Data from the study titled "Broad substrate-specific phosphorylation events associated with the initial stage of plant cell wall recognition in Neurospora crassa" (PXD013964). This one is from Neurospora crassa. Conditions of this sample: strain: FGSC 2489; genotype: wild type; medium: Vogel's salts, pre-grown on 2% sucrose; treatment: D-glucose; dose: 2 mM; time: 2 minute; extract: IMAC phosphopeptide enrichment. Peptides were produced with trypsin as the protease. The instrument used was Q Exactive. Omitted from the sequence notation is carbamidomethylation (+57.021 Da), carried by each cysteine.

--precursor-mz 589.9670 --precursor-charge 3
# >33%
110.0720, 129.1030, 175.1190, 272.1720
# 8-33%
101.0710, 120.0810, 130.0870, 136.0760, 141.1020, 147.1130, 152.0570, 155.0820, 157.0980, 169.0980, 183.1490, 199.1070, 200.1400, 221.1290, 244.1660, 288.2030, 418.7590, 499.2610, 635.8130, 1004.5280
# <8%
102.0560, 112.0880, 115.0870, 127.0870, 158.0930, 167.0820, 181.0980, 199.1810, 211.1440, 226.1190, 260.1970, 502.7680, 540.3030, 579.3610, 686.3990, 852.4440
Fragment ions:
mz,ion
175.1190,y1 +R
211.1440,b2 +LP
1004.5280,b11
158.0930,y1-17
183.1490,a2
101.0710,imm Q
112.0880,imm R-17
Top hit: LPADGAPTPLATQTMQR
Match probability: 20%
Runners-up: QQKNDEVPRPVNGMR 10%; something else 70%